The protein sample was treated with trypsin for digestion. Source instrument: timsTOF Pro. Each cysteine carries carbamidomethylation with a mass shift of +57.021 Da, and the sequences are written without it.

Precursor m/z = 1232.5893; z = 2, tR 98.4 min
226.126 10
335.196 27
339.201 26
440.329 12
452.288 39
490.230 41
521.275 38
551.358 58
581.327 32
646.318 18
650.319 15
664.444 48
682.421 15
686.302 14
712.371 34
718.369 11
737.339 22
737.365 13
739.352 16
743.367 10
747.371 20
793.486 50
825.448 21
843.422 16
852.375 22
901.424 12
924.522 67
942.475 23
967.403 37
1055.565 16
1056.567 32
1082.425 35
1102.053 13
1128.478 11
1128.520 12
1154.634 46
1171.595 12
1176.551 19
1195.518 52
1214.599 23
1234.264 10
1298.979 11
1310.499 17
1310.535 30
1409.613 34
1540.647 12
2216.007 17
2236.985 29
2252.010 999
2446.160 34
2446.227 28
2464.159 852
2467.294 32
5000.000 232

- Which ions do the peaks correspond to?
  y3 +STK (335.196), y4 +W (521.275), y7 +ESD (852.375), y8 +D (967.403), y9 +D (1082.425), y10 +L (1195.518), y11 +D (1310.535), y12 +V (1409.613), y13 +M (1540.647), y19 (2252.010), b5 (551.358), b6 +L (664.444), b7 +E (793.486), b8 +M (924.522), b9 +M (1055.565), b10 +V (1154.634), parent (2464.159), PQLL internal (452.288), PQLLE internal (581.327), PQLLEM internal (712.371)

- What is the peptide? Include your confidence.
  #1 LVPQLLEMMVDLDDESDWSTK | very high, 99%

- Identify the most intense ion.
  Ion y19 is the peak at m/z 2252.010: the last 19 residues (PQLLEMMVDLDDESDWSTK), charge 1+.

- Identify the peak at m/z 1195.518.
  m/z 1195.518: y10, the last 10 residues (LDDESDWSTK), charge 1+.